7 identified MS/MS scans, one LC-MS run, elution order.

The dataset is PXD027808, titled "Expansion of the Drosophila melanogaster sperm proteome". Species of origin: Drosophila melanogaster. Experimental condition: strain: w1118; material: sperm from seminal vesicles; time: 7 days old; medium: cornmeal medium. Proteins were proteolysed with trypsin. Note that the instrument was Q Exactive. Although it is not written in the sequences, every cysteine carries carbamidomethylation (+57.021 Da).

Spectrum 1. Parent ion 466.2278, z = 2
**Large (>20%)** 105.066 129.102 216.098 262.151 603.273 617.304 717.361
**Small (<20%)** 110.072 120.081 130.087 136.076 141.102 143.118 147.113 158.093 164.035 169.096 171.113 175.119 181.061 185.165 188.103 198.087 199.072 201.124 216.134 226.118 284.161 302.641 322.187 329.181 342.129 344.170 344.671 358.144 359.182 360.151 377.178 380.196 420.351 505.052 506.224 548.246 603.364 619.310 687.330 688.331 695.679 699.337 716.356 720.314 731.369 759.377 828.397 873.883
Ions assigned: 175.119 (y1+ +R), 262.151 (y2+ +S), 377.178 (y3+ +D), 506.224 (y4+ +E), 603.273 (y5+ +P), 716.356 (y6+ +L), 216.098 (b2+ +SQ), 329.181 (b3+ +L), 158.093 (y1-NH3+), 360.151 (y3-NH3+), 699.337 (y6-NH3+), 198.087 (b2-H2O+), 199.072 (b2-NH3+), 188.103 (a2+), 342.129 (int(PED))
Leading candidate: SQLPEDSR (high, 99%)

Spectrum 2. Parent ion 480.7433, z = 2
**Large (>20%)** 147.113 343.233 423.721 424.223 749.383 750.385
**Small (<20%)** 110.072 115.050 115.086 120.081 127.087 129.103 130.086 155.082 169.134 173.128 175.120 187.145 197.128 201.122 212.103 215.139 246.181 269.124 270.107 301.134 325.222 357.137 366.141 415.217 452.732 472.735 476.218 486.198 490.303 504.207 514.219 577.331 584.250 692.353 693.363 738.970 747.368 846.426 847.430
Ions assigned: 147.113 (y1+ +K), 246.181 (y2+ +V), 343.233 (y3+ +P), 490.303 (y4+ +F), 577.331 (y5+ +S), 692.353 (y6+ +D), 749.383 (y7+ +G), 846.426 (y8+ +P), 423.721 (y8++), 115.050 (b2+ +GG), 212.103 (b3+ +P), 269.124 (b4+ +G), 129.103 (y1-H2O+), 130.086 (y1-NH3+), 325.222 (y3-H2O+), 366.141 (b5-H2O+), 270.107 (int(PGD)), 504.207 (int(PGDSF)), 120.081 (Imm-F)
Leading candidate: GGPGDSFPVK (high, 99%)

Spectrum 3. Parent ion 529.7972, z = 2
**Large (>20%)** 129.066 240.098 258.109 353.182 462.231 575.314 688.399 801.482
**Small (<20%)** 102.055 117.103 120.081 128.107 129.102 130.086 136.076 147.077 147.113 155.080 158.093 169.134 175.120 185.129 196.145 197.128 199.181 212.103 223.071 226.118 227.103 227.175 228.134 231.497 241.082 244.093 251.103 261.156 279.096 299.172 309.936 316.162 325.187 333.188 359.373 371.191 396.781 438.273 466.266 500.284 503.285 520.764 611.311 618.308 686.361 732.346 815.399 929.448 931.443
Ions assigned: 175.120 (y1+ +R), 333.188 (y3+ +SA), 462.231 (y4+ +E), 575.314 (y5+ +I), 688.399 (y6+ +I), 801.482 (y7+ +L), 258.109 (b2+ +EQ), 371.191 (b3+ +L), 158.093 (y1-NH3+), 316.162 (y3-NH3+), 240.098 (b2-H2O+), 241.082 (b2-NH3+), 353.182 (b3-H2O+), 466.266 (b4-H2O+), 102.055 (a1+), 199.181 (int(LI-CO)), 227.175 (int(LI))
Leading candidate: EQLIIESAR (high, 99%)

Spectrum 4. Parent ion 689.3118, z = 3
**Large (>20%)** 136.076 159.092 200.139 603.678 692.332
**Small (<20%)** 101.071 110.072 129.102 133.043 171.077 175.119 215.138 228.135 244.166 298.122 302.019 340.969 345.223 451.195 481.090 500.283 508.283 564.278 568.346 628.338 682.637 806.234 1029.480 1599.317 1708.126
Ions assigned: 175.119 (y1+ +R), 451.195 (y3+ +EM(ox)), 564.278 (y4+ +I), 692.332 (y5+ +Q), 508.283 (b5+), 500.283 (y4-CH4SO+), 628.338 (y5-CH4SO+), 244.166 (a3+), 101.071 (Imm-Q), 110.072 (Imm-H), 133.043 (Imm-C(cam)), 136.076 (Imm-Y), 159.092 (Imm-W)
Leading candidate: LASHVNEYNCWQIEM(ox)R (fairly high, 90%)

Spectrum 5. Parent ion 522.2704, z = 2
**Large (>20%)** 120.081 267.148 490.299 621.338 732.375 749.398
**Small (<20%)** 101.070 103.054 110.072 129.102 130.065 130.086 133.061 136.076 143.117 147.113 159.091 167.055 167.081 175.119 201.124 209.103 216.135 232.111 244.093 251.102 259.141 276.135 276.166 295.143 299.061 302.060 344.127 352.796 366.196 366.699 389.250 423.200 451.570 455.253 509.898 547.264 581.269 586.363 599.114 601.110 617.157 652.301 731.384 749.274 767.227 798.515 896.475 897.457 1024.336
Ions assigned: 175.119 (y1+ +R), 276.166 (y2+ +T), 389.250 (y3+ +L), 490.299 (y4+ +T), 621.338 (y5+ +M), 749.398 (y6+ +Q), 896.475 (y7+ +F), 295.143 (b2+ +FF), 423.200 (b3+ +Q), 259.141 (y2-NH3+), 731.384 (y6-H2O+), 732.375 (y6-NH3+), 366.196 (y6-H2O++), 267.148 (a2+), 276.135 (int(FQ)), 101.070 (Imm-Q), 120.081 (Imm-F)
Leading candidate: FFQMTLTR (high, 99%)

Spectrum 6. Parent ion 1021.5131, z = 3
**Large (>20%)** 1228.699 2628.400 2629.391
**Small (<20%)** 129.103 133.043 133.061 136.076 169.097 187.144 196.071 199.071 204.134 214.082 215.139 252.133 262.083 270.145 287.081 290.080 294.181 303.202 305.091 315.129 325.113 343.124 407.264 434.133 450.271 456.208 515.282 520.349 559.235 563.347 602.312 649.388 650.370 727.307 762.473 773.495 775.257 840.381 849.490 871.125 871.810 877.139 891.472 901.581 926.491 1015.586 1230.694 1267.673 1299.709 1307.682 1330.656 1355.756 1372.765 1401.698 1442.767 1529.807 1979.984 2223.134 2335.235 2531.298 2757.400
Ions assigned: 204.134 (y2+ +GK), 303.202 (y3+ +V), 450.271 (y4+ +F), 563.347 (y5+ +L), 773.495 (y7+ +PI), 901.581 (y8+ +K), 1228.699 (y11+ +PDD), 650.370 (y12++ +A), 2223.134 (y20+), 2629.391 (y24+), 305.091 (b3+ +GSC), 434.133 (b4+ +E), 727.307 (b7+ +PPV), 840.381 (b8+ +L), 129.103 (y1-H2O+), 287.081 (b3-H2O+), 169.097 (int(AP)), 252.133 (int(TAP-H2O)), 262.083 (int(CE-CO)), 270.145 (int(TAP)), 290.080 (int(CE)), 294.181 (int(PPV)), 407.264 (int(PPVL)), 456.208 (int(PDDK)), 520.349 (int(PPVLL)), 649.388 (int(PPVLLE)), 133.043 (Imm-C(cam)), 136.076 (Imm-Y)
Leading candidate: GSCEPPVLLELSYCGTAPDDKPILFVGK (fairly high, 90%)

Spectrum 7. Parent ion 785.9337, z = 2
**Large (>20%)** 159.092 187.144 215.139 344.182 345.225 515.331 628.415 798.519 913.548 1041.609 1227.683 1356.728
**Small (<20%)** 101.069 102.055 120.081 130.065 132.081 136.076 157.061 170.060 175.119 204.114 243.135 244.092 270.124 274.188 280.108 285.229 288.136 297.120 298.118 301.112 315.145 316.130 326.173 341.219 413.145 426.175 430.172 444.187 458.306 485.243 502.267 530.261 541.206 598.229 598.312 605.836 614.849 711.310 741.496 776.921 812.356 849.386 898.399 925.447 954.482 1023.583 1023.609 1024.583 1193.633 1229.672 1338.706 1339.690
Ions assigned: 175.119 (y1+ +R), 274.188 (y2+ +V), 345.225 (y3+ +A), 458.306 (y4+ +L), 515.331 (y5+ +G), 628.415 (y6+ +L), 741.496 (y7+ +L), 798.519 (y8+ +G), 913.548 (y9+ +D), 1041.609 (y10+ +Q), 1227.683 (y11+ +W), 1356.728 (y12+ +E), 215.139 (b2+ +TL), 344.182 (b3+ +E), 530.261 (b4+ +W), 1024.583 (y10-NH3+), 605.836 (y11-NH3++), 1338.706 (y12-H2O+), 1339.690 (y12-NH3+), 326.173 (b3-H2O+), 812.356 (b7-H2O+), 925.447 (b8-H2O+), 187.144 (a2+), 502.267 (a4+), 776.921 (precursor-H2O++), 243.135 (int(LE)), 244.092 (int(QD)), 288.136 (int(EW-CO)), 298.118 (int(EW-H2O)), 301.112 (int(QDG)), 315.145 (int(WQ)), 316.130 (int(EW)), 341.219 (int(GLLG)), 426.175 (int(EWQ-H2O)), 430.172 (int(WQD)), 444.187 (int(EWQ)), 101.069 (Imm-Q), 102.055 (Imm-E), 159.092 (Imm-W)
Leading candidate: TLEWQDGLLGLAVR (high, 99%)